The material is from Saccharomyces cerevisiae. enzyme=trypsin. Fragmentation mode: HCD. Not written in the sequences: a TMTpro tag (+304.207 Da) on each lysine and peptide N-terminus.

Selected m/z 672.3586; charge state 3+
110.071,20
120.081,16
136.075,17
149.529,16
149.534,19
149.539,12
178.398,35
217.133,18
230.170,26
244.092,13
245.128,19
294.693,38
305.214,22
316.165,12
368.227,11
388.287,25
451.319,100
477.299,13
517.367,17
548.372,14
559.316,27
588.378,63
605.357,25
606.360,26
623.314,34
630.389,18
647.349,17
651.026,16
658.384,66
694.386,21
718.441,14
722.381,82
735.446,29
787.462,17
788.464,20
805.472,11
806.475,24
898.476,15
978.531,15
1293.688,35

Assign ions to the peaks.
451.319 y1; 722.381 b4; 658.384 b4-64; 588.378 y2; 294.693 y2^2+; 1293.688 y8; 623.314 b3; 735.446 y3; 559.316 b3-64; 305.214 cleaved tag; 694.386 a4; 110.071 immonium H; 245.128 int. PF; 217.133 int. PF-28; 647.349 y8^2+; 120.081 immonium F; 651.026 precursor-64^3+; 978.531 y5; 244.092 int. NE; 316.165 int. PFA; 368.227 y3^2+

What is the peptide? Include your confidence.
M(+15.99)GNVPFANEFHK (confidence 0.99)

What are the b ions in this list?
b3 and b4.

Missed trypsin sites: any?
None.